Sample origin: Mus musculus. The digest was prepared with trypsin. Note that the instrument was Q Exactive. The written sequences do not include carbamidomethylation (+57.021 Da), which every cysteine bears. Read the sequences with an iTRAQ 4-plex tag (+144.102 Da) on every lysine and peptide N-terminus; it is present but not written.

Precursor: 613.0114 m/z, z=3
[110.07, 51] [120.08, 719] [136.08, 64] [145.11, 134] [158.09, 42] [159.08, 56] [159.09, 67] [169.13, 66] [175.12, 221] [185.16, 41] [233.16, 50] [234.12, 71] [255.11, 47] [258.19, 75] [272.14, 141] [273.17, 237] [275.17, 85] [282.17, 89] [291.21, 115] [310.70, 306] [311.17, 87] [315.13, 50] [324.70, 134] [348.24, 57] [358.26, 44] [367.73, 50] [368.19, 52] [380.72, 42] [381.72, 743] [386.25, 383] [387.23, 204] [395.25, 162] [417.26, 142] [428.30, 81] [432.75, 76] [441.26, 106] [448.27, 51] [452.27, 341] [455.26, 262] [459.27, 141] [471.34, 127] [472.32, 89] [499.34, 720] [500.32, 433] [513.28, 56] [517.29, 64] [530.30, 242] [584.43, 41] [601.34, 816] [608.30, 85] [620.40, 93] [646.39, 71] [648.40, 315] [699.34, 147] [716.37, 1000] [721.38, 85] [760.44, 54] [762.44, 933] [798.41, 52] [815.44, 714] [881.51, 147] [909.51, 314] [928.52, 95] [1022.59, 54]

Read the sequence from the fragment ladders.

Neutral precursor mass: 1836.012 Da, from m/z 613.0114 at charge 3+.

y ions, from the C-terminus, starting at water plus a proton (19.018):
y1 175.12: +156.10 = R
y? 459.27: +284.15 = tentatively Q + R, order unknown
y? 530.30: +71.03 = A
y? 601.34: +71.04 = A
y? 716.37: +115.03 = perhaps D
y? 815.44: +99.07 = V
y? 928.52: +113.08 = L/I
Last y ion to whole peptide (MH+): 908.50 = an unread stretch

Starting from a proton (1.007), the b series reads from the N-terminus:
b1 282.17: +281.16 = H with the terminal +144.10
b2 395.25: +113.08 = L/I
b3 452.27: +57.02 = G
b5 648.40: +196.13 = tentatively P + V, order unknown
b6 762.44: +114.04 = N
b7 909.51: +147.07 = F
b8 1022.59: +113.08 = L/I

Together the steps give HLG[gap 196.13]NFLV[gap 115.03]AA[gap 284.15]R, with each open stretch written as its mass. L = Leu or Ile.

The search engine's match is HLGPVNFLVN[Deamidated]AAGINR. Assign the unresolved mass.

196.13 Da is PV, whose residues add up to 196.121.
115.03 Da is N[Deamidated], whose residues add up to 115.027.
284.15 Da is GIN, whose residues add up to 284.148.
Total: 1836.013 Da calculated, 1836.012 Da from the precursor.

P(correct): 99%
Fragment assignments:
- y1+ +R, 175.12
- y4+ +GIN, 459.27
- y5+ +A, 530.30
- y6+ +A, 601.34
- y7+ +N[Deamidated], 716.37
- y8+ +V, 815.44
- y9+ +L, 928.52
- b1+ +H, 282.17
- b2+ +L, 395.25
- b3+ +G, 452.27
- b4++ +P, 275.17
- b5+ +V, 648.40
- b5++, 324.70
- b6+ +N, 762.44
- b6++, 381.72
- b7+ +F, 909.51
- b7++, 455.26
- b8+ +L, 1022.59
- y1-NH3+, 158.09
- y2-NH3+, 272.14
- y4-H2O+, 441.26
- y5-NH3+, 513.28
- y7-NH3+, 699.34
- y8-NH3+, 798.41
- a5+, 620.40
- a7+, 881.51
- int PVN, 311.17
- int N[Deamidated]AAG, 315.13
- int GPVN, 368.19
- H immonium, 110.07
- F immonium, 120.08
- tag ion, 145.11